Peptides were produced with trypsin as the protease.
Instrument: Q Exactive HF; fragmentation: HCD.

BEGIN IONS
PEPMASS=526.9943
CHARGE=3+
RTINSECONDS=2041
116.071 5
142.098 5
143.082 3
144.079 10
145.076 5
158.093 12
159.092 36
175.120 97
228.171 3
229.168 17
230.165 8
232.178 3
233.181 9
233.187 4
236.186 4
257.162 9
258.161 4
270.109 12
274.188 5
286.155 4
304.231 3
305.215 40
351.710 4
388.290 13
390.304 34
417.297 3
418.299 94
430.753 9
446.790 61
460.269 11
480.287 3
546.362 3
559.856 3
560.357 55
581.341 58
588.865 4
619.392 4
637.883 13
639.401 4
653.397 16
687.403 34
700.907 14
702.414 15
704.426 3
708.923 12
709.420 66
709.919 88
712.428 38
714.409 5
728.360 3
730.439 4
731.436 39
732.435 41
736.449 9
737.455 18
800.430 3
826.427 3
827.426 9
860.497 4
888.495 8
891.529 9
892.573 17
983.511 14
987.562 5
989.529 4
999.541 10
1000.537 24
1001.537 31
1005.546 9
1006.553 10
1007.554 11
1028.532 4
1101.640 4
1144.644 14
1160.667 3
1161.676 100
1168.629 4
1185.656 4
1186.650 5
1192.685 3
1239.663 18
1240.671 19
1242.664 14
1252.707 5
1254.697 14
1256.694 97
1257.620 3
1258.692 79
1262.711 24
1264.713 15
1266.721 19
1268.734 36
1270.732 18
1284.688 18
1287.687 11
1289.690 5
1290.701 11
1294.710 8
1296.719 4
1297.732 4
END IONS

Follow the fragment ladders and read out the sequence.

The precursor sits at m/z 526.9943 with charge 3+, so the neutral mass is 1577.961 Da.

y series, read from the C-terminus, beginning at water plus a proton (19.018):
y1 175.120: +156.102 = R
y2 274.188: +99.068 = V
y3 460.269: +186.081 = W
y4 892.573: +432.304 = K(+304.21)
y? 1161.676: +269.103 = an open gap
Last y ion to whole peptide (MH+): 417.29 = L/I with the terminal +304.21

b series, N-terminal residue first, counted from a proton (1.007):
b1 418.299: +417.292 = L/I with the terminal +304.21
b? 687.403: +269.104 = an open gap

Partial sequence: (+304.21)-L<gap 269.104>K(+304.21)WVR. Read L as L or I.

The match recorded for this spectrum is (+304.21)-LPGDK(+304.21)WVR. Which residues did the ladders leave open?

Gap 269.104 -> PGD (269.101)
Peptide mass: 1577.954 Da (calculated).

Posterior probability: 98%
Explained peaks:
158.093,y1-17
159.092,immonium W
175.120,y1
257.162,y2-17
270.109,int. PGD
274.188,y2
305.215,cleaved tag
390.304,a1
418.299,b1
446.790,y4^2
460.269,y3
560.357,b5^2
581.341,y7^2
653.397,b6^2
687.403,b4
702.414,int. PGDK(+304.21)
888.495,int. PGDK(+304.21)W
892.573,y4
987.562,int. PGDK(+304.21)WV
1144.644,y7-17
1161.676,y7